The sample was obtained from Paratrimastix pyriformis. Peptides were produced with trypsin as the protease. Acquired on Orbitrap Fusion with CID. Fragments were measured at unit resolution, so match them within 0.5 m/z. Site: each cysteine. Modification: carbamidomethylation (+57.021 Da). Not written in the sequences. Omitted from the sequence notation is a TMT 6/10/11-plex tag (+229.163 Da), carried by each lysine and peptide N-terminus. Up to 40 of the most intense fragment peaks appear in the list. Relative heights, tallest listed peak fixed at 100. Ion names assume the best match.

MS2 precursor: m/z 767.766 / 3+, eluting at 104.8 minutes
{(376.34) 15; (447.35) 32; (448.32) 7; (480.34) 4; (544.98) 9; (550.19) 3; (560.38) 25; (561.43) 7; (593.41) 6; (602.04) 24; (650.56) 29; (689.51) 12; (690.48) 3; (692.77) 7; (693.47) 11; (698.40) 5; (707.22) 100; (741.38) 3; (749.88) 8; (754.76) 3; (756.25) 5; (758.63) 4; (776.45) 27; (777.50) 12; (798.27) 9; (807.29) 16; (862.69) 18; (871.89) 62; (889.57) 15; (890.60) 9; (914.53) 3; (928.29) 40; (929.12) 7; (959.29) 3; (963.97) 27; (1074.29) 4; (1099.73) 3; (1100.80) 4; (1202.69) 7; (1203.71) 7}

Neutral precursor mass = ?
Mass (neutral) 2300.276 Da, computed as (m/z − 1.00728) × 3.

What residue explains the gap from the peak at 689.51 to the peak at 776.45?
They sit 86.94 apart, and that matches serine (S) (residue mass 87.03).

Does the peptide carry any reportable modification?
Negative.

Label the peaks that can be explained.
376.34	y1 +K
447.35	y2 +A
560.38	y3 +L
689.51	y4 +E
776.45	y5 +S
889.57	y6 +L
1099.73	y8 +PL
480.34	b6++
544.98	b7++ +E
1202.69	b8 +N
602.04	b8++
650.56	b9++ +P
707.22	b10++ +L
807.29	b12++ +LS
871.89	b13++ +E
928.29	b14++ +L
963.97	b15++ +A
862.69	b13-H2O++
798.27	b12-H2O++ or b12-NH3++
448.32	y2 M+1
561.43	y3 M+1
690.48	y4 M+1
777.50	y5 M+1
890.60	y6 M+1

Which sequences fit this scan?
RPYPSEENPLLSELAK
Reliability: very strong

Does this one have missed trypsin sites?
Missed sites: 0.

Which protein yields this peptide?
WASH complex subunit 5 (PAPYR_7328, A0ABQ8UDC0), residues 1044 to 1059.